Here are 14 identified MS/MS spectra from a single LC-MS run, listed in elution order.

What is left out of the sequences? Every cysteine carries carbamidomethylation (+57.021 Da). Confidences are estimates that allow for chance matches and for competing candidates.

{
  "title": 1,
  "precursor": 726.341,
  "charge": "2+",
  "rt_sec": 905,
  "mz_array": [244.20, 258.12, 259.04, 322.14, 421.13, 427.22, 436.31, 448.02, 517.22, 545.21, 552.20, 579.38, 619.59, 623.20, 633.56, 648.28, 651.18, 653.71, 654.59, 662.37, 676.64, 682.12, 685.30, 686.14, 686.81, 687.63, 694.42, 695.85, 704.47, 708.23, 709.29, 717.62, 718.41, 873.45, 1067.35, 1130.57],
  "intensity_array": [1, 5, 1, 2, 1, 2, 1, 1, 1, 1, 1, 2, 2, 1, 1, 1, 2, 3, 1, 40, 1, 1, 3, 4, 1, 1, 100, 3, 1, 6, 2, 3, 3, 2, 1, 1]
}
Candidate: RAM[Oxidation]AVAQEQEM[Oxidation]R
Estimated confidence: strong, 90%
Source protein: Flotillin-like protein FloA (floA, P54466)
Location: 255-266
Residues whose order the peaks leave open: R1-Q7, Q9-E10, M11-R12
Explained peaks: y5+ = 708.23, parent-H2O++ = 717.62, y2+ = 322.14, b8+ = 873.45, y5+ M+1 = 709.29, b10+ = 1130.57

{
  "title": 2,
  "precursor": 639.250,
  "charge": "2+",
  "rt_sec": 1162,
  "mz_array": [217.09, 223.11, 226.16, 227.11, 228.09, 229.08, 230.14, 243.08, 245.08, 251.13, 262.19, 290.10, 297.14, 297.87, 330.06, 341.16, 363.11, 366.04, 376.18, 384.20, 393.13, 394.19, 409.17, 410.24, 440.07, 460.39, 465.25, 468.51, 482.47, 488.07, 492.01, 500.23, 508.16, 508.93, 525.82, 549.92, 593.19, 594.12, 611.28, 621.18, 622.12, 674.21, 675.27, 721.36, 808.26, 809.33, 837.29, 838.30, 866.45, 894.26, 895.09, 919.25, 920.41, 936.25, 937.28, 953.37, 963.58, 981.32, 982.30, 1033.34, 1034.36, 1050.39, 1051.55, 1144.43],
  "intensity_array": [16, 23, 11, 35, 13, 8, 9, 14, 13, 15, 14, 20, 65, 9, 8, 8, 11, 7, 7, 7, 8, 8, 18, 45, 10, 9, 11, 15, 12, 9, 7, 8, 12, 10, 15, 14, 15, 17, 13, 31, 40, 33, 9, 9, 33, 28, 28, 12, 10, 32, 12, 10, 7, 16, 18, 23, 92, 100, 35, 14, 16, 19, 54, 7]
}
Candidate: DESRGEYGSYD
Estimated confidence: very strong, 99%
Source protein: Cell division ATP-binding protein FtsE (ftsE, O34814)
Location: 218-228
Residues whose order the peaks leave open: D1-E2, S3-R4, G5-E6, Y10-D11
Explained peaks: b9+ = 981.32, y2+ = 297.14, b9+ M+1 = 982.30, b6+ = 674.21, b8+ = 894.26, b7+ = 837.29, a9+ = 953.37, a2+ = 217.09, y9+ = 1033.34, b2+ = 245.08, b7+ M+1 = 838.30, b8+ M+1 = 895.09, b6+ M+1 = 675.27, b4+ = 488.07, y3+ = 384.20, y3-H2O+ = 366.04

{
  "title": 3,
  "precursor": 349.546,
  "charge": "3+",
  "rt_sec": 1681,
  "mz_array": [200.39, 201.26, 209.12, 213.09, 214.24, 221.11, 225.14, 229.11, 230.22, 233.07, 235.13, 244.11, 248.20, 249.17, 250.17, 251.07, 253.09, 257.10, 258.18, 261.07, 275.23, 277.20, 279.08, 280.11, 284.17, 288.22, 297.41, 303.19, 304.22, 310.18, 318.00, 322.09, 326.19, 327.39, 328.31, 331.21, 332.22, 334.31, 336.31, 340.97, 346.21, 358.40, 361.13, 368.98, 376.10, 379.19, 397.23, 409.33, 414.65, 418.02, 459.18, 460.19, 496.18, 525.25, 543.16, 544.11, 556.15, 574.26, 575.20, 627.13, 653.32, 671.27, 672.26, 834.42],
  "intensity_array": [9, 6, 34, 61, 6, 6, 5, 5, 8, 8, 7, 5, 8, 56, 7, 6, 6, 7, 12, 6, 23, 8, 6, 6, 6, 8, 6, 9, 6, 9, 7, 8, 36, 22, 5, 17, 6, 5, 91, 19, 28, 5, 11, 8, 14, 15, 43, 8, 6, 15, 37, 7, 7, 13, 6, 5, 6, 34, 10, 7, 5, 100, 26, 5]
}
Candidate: VLYPDIAKK
Estimated confidence: very strong, 99%
Source protein: Stage 0 sporulation protein A (spo0A, P06534)
Location: 196-204
Residues whose order the peaks leave open: V1-L2
Explained peaks: y6+ = 671.27, y6++ = 336.31, b2+ = 213.09, y4+ = 459.18, y5+ = 574.26, y3+ = 346.21, y6+ M+1 = 672.26, y2+ = 275.23, y7++ = 418.02, b3+ = 376.10, y2-NH3+ = 258.18, y5+ M+1 = 575.20, y4++ = 230.22, y4+ M+1 = 460.19, y7+ = 834.42

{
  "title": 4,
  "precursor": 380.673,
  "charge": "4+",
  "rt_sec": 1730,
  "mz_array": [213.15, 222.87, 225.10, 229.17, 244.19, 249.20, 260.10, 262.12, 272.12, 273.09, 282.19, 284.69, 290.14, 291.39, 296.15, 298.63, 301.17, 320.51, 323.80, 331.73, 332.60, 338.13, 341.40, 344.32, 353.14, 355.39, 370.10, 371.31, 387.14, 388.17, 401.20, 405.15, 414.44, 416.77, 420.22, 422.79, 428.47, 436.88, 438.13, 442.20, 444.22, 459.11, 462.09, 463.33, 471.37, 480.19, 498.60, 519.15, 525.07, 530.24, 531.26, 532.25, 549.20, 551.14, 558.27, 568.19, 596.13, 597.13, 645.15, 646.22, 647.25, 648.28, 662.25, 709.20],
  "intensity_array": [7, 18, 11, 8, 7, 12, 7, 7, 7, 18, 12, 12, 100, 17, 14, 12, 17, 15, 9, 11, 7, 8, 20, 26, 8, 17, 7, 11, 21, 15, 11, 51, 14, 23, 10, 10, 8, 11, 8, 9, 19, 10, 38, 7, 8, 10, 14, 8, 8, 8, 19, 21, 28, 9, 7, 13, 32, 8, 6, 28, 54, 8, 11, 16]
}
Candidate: ASHYHLYWGDDR
Estimated confidence: very strong, 99%
Source protein: Probable metal-binding protein YrpE (yrpE, O05410)
Location: 210-221
Residues whose order the peaks leave open: A1-H3, D11-R12
Explained peaks: y2+ = 290.14, y3+ = 405.15, y4+ = 462.09, b5+ = 596.13, y3-H2O+ = 387.14, y8++ = 531.26, b6++ = 355.39, b6+ = 709.20, b3+ = 296.15, b5++ = 298.63, b7++ = 436.88, b4+ = 459.11, b5+ M+1 = 597.13, b9++ = 558.27, y2-H2O+ = 272.12

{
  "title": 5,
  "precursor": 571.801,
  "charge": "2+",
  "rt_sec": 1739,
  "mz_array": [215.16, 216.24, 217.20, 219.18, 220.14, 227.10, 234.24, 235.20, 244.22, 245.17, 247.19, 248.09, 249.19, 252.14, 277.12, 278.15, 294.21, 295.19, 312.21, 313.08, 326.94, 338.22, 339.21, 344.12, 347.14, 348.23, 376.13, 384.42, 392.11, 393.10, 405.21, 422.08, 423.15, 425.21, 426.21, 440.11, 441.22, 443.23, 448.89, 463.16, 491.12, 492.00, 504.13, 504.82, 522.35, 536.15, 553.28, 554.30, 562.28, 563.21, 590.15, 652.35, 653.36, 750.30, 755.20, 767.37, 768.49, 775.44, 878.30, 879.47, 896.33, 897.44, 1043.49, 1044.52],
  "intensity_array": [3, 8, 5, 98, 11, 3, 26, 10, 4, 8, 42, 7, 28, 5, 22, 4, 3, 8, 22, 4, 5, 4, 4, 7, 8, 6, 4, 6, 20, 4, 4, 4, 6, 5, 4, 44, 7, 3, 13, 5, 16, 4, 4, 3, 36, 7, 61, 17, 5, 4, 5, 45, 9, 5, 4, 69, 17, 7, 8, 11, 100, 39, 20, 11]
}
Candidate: VFEDVIQHR
Estimated confidence: very strong, 99%
Source protein: Xylose isomerase (xylA, P0CI80)
Location: 384-392
Residues whose order the peaks leave open: H8-R9
Explained peaks: y7+ = 896.33, a2+ = 219.18, y6+ = 767.37, y4+ = 553.28, y5+ = 652.35, y3+ = 440.11, b2+ = 247.19, y7+ M+1 = 897.44, y8++ = 522.35, y4++ = 277.12, y2+ = 312.21, y8+ = 1043.49, y4+ M+1 = 554.30, y6+ M+1 = 768.49, b4+ = 491.12, y7++ = 448.89, y8+ M+1 = 1044.52, y7-NH3+ = 879.47, y5+ M+1 = 653.36, y2-NH3+ = 295.19, y7-H2O+ = 878.30, y3+ M+1 = 441.22, y3-NH3+ = 423.15, a4+ = 463.16, a5+ = 562.28, y6-NH3+ = 750.30, b5+ = 590.15, b3+ = 376.13, b4+ M+1 = 492.00, y2-H2O+ = 294.21

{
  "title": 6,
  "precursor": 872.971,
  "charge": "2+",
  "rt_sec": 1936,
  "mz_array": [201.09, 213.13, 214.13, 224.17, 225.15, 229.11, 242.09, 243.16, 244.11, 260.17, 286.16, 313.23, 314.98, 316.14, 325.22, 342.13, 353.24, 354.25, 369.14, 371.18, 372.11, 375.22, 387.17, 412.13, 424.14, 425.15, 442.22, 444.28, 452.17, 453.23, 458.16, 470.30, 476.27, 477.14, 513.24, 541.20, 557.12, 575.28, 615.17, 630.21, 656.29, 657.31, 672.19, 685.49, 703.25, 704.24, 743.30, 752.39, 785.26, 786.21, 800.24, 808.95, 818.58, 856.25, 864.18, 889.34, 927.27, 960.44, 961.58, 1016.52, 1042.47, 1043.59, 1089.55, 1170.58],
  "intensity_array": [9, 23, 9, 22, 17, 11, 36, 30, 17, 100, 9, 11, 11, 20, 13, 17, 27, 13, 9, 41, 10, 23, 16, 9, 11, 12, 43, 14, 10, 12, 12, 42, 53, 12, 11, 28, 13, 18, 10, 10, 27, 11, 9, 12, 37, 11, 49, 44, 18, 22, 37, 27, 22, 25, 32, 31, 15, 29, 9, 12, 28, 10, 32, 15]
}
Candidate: KLEVADEAADKVTDLK
Estimated confidence: very strong, 99%
Source protein: Probable spore germination lipoprotein YhcN (yhcN, P54598)
Location: 80-95
Residues whose order the peaks leave open: A9-D10, L15-K16
Explained peaks: y2+ = 260.17, y4+ = 476.27, b14++ or y14-H2O++ = 743.30, y14++ = 752.39, a4+ = 442.22, b4+ = 470.30, b3+ = 371.18, y6+ = 703.25, b2+ = 242.09, parent-H2O++ = 864.18, y10+ = 1089.55, y8+ = 889.34, y9+ = 960.44, b5+ = 541.20, b10+ = 1042.47, y15++ = 808.95, b3-H2O+ = 353.24, b6+ = 656.29, b8+ = 856.25, y3+ = 375.22, b2-H2O+ = 224.17, y5+ = 575.28, b7+ = 785.26, b11+ = 1170.58, b4-NH3+ = 453.23, y4+ M+1 = 477.14, b6+ M+1 = 657.31, y6+ M+1 = 704.24, b3+ M+1 = 372.11, b4-H2O+ = 452.17, b10+ M+1 = 1043.59, y9+ M+1 = 961.58

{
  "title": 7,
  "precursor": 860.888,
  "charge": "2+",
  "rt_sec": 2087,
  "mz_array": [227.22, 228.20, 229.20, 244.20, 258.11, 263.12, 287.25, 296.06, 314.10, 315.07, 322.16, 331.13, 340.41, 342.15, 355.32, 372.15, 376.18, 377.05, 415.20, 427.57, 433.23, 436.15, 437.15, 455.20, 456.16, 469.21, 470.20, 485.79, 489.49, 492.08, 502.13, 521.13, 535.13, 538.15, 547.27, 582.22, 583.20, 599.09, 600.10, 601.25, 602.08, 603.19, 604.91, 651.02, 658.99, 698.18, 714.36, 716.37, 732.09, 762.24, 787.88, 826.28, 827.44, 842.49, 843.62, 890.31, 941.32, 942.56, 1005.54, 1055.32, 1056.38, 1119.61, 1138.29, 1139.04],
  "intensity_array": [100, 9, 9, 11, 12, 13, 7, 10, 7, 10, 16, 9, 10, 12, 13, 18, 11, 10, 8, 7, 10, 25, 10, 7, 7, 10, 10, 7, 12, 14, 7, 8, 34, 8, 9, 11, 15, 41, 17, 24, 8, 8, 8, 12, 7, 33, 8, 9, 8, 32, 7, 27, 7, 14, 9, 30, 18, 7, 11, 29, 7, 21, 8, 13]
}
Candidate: ILLDM[Oxidation]NDQYYNM[Oxidation]R
Estimated confidence: very strong, 99%
Source protein: Peptidase T (pepT, P55179)
Location: 313-325
Residues whose order the peaks leave open: L3-D4, M5-N6, N11-R13
Explained peaks: b2+ = 227.22, y4+ = 599.09, y5+ = 762.24, y6+ = 890.31, y3+ = 436.15, b8-H2O+ = 941.32, y4+ M+1 = 600.10, y2+ or b3-H2O+ = 322.16, y4-NH3+ = 582.22, b6+ = 716.37, b4+ = 455.20

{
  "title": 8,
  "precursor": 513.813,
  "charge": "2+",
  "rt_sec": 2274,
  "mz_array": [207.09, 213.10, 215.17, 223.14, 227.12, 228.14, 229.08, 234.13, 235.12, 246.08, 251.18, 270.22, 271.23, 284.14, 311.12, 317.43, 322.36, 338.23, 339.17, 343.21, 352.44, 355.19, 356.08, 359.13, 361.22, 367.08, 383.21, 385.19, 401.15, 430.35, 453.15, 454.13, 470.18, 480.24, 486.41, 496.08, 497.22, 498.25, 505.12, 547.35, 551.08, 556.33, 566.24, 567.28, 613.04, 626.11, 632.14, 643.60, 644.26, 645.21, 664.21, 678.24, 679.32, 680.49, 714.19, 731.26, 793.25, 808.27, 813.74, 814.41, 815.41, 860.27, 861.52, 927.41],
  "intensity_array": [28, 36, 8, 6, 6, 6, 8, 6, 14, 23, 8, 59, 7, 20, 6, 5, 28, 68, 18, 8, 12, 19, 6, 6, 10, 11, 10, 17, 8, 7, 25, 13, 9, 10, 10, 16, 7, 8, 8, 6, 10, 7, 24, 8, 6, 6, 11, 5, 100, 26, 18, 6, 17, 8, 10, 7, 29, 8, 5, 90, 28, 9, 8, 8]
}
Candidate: VIGLPGETIK
Estimated confidence: very strong, 99%
Source protein: Signal peptidase I V (sipV, O07560)
Location: 77-86
Residues whose order the peaks leave open: G6-E7, T8-K10
Explained peaks: y6+ = 644.26, y8+ = 814.41, b3+ = 270.22, b2+ = 213.10, y8+ M+1 = 815.41, y6+ M+1 = 645.21, a4+ = 355.19, b5+ = 480.24, b4+ = 383.21, y3+ = 361.22, y3-H2O+ = 343.21, y9+ = 927.41, y5+ = 547.35

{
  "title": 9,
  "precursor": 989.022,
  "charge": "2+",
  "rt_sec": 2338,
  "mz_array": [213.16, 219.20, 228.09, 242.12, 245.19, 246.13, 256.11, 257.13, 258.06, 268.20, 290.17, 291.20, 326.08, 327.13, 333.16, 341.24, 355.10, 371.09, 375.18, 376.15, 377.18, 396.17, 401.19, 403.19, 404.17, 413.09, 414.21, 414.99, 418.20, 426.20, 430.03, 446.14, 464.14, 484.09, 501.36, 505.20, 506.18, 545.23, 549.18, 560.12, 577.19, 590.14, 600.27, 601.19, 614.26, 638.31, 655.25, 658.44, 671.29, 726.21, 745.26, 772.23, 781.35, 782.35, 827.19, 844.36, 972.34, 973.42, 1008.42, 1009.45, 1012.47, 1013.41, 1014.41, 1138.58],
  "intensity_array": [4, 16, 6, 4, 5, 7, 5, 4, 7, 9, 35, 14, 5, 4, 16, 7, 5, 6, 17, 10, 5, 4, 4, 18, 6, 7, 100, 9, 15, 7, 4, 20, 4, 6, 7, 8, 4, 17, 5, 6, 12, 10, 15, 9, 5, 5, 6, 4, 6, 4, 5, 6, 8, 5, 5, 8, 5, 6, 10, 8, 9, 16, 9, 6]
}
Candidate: FAAIIQTGYPDEAPEVKK
Estimated confidence: strong, 90%
Source protein: Putative NAD(P)H nitroreductase YfhC (yfhC, O31571)
Location: 166-183
Residues whose order the peaks leave open: F1-A2, I5-T7, G8-Y9, P10-E12, P14-K18
Explained peaks: b3+ = 290.17, b4+ = 403.19, a4+ = 375.18, b2+ = 219.20, y5+ = 600.27, y9+ = 1012.47, y15++ = 844.36, y2-NH3+ = 258.06, b4+ M+1 = 404.17, y6+ = 671.29, b7+ = 745.26

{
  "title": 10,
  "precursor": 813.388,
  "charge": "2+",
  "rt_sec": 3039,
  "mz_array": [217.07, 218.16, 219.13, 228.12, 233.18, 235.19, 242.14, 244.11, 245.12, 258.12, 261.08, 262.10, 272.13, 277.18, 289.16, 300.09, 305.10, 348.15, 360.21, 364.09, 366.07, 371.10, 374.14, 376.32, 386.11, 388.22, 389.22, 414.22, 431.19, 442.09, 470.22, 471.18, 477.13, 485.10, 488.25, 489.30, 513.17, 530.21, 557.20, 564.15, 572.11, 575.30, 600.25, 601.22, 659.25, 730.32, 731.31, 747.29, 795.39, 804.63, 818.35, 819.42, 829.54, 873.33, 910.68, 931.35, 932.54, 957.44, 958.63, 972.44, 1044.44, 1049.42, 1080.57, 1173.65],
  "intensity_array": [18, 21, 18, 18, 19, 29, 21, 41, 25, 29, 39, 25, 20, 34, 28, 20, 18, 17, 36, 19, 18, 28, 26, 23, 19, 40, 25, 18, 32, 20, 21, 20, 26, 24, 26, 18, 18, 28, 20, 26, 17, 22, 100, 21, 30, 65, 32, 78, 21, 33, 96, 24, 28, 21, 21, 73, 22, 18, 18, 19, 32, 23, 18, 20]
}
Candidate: SM[Oxidation]MSELLAFPDVNR
Estimated confidence: strong, 90%
Close rivals: SMM[Oxidation]SELLAFPDVNR [very weak, 5%]
Source protein: Uncharacterized aromatic compound monooxygenase YhjG (yhjG, O07561)
Location: 358-371
Residues whose order the peaks leave open: S1-M3, P10-D11, N13-R14
Explained peaks (first sequence): y5+ = 600.25, y7+ = 818.35, y6+ = 747.29, y8+ = 931.35, y6-NH3+ = 730.32, y3+ = 388.22, parent-H2O++ = 804.63, y9+ = 1044.44, y6-NH3+ M+1 = 731.31, y2+ = 289.16, b5-H2O+ = 564.15, y7+ M+1 = 819.42, y8+ M+1 = 932.54, y5+ M+1 = 601.22, y10+ = 1173.65, b3+ = 366.07, b2-H2O+ = 217.07

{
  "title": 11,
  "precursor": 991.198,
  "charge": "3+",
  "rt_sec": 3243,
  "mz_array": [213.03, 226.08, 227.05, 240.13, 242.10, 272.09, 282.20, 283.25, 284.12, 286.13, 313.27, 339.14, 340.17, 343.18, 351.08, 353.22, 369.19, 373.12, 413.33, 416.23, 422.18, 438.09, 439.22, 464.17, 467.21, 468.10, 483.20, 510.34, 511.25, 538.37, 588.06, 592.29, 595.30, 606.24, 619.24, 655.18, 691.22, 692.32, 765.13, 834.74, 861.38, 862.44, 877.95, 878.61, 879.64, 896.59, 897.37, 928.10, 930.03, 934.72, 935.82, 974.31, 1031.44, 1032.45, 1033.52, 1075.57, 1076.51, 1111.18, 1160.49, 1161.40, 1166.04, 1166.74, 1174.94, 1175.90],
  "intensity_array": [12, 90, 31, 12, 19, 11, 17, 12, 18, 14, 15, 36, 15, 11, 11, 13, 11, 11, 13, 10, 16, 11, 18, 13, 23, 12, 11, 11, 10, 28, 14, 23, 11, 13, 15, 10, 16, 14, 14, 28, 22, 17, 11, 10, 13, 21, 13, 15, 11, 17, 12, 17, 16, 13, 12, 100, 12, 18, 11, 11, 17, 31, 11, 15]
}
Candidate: ALTPQIQAPAILSPDSHAEGIAVVGLSCR
Estimated confidence: strong, 90%
Source protein: Polyketide synthase PksJ (pksJ, P40806)
Location: 4571-4599
Residues whose order the peaks leave open: A1-T3, P4-I11, S13-A18, A22-V23, G25-L26, S27-R29
Explained peaks: y5+ = 592.29, y8+ = 861.38, y18++ = 934.72, y9+ = 974.31, y6+ = 691.22, y10+ = 1031.44, y3+ = 422.18, b3+ = 286.13, b6-H2O+ = 606.24, y10+ M+1 = 1032.45, y11+ = 1160.49, y17++ = 877.95

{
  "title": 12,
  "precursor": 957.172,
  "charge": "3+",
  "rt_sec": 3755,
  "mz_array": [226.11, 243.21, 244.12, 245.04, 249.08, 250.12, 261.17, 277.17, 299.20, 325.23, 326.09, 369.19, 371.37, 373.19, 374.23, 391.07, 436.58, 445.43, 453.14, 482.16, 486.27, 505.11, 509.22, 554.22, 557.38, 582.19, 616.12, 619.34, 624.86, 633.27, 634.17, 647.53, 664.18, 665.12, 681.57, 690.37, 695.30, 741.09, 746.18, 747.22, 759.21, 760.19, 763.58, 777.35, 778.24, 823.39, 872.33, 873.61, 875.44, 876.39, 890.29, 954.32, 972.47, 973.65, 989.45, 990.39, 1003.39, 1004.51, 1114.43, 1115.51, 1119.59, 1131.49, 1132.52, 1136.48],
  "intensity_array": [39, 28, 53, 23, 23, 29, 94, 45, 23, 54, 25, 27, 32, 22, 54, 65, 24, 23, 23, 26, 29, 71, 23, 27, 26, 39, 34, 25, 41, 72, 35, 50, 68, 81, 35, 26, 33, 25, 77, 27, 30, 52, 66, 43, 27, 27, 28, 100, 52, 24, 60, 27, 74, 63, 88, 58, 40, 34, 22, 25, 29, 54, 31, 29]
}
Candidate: QGLIDHILVFENYPVQQEIQMLNK
Estimated confidence: very strong, 99%
Source protein: Plipastatin synthase subunit D (ppsD, P94459)
Location: 343-366
Residues whose order the peaks leave open: Q1-L3, I4-H6, E11-N12, Y13-V15, E18-I19, N23-K24
Explained peaks: y2+ = 261.17, b9+ = 989.45, y6+ or y12++ = 746.18, y5+ = 633.27, y4+ = 505.11, b6+ = 664.18, b8+ = 890.29, y3+ = 374.23, y9+ = 1131.49, y7+ = 875.44, b7+ = 777.35, y8+ = 1003.39, y5+ M+1 = 634.17, y9+ M+1 = 1132.52, b7-H2O+ = 759.21, b10+ = 1136.48, b8-H2O+ = 872.33, b7+ M+1 = 778.24, b12++ = 690.37, y7+ M+1 = 876.39, b3+ = 299.20, b5-H2O+ = 509.22, y9-NH3+ = 1114.43

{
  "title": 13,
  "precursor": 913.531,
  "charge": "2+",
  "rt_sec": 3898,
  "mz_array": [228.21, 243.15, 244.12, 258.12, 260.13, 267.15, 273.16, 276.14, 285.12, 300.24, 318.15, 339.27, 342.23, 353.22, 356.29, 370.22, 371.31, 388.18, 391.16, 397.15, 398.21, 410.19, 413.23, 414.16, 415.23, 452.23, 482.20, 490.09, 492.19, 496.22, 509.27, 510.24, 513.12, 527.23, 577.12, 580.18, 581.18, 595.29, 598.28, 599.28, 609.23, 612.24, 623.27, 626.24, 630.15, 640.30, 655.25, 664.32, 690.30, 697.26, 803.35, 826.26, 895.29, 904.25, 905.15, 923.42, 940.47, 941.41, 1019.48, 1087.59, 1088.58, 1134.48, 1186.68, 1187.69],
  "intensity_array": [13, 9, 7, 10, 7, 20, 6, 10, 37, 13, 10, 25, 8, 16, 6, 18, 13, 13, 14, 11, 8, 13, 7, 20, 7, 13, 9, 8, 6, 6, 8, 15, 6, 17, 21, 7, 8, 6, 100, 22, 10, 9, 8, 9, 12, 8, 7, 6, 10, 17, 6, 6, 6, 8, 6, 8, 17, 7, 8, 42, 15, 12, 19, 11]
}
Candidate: INGLELVFNEVPIQLK
Estimated confidence: strong, 90%
Source protein: Sensor histidine kinase MalK (malK, O05250)
Location: 285-300
Residues whose order the peaks leave open: I1-N2, N9-V11, P12-I13, L15-K16
Explained peaks: y5+ = 598.28, y9+ = 1087.59, b3+ = 285.12, y5+ M+1 = 599.28, b3-H2O+ = 267.15, y10+ = 1186.68, a4+ or y3-H2O+ = 370.22, b5+ = 527.23, y8+ = 940.47, y9+ M+1 = 1088.58, b5-NH3+ = 510.24, y3+ = 388.18, b2+ = 228.21, y10+ M+1 = 1187.69, y2-NH3+ = 243.15, a6+ = 612.24, b4+ = 398.21, b6-NH3+ = 623.27, b5-H2O+ = 509.27, y8-NH3+ = 923.42, b6+ = 640.30, y8+ M+1 = 941.41, y2+ = 260.13

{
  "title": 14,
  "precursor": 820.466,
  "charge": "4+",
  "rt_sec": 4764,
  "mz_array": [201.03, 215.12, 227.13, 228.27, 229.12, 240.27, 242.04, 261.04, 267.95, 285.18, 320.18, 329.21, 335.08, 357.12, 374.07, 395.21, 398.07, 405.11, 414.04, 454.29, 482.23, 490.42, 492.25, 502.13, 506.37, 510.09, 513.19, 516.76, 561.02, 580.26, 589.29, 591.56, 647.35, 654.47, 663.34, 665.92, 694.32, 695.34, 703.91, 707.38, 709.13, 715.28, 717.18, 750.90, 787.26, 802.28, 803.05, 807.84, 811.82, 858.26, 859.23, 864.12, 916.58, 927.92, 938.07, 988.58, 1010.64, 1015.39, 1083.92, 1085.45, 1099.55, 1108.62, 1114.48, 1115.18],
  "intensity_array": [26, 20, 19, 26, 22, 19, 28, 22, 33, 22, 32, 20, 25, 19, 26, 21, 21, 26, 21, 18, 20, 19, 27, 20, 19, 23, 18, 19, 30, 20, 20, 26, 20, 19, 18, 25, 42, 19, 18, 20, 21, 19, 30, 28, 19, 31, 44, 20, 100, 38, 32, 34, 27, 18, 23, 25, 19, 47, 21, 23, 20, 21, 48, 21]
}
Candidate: KLDGVLGVVEAETLQIILGTGVVNHVTAAFSK
Estimated confidence: strong, 90%
Source protein: Putative PTS system EIIBC component YbbF (ybbF, Q797S1)
Location: 51-82
Residues whose order the peaks leave open: K1-D3, L6-E10, E12-L14, T20-K32
Explained peaks: y14++ = 694.32, y17++ = 864.12, y13++ = 665.92, b4+ = 414.04, y21++ = 1099.55, y16++ = 807.84, a3+ = 329.21, b10+ = 1010.64, b3+ = 357.12, b5+ = 513.19, y18++ = 927.92

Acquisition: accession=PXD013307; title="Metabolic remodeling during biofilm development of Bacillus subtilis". The sample comes from Bacillus subtilis subsp. subtilis NCIB 3610 = ATCC 6051 = DSM 10. Time-resolved study of metabolic remodeling during pellicle biofilm development in Bacillus subtilis, combining metabolomics, transcriptomics and proteomics. Biofilm cells were sampled at time points from 8 to 32 hours of growth; these runs are proteomic analyses of late biofilm time points. The sample: strain: NCIB 3610; material: pellicle biofilm cells; time: 32 h. Proteins were digested with trypsin. For these spectra the fragmentation method was HCD. Low-resolution MS/MS; allow 0.5 m/z on fragment masses.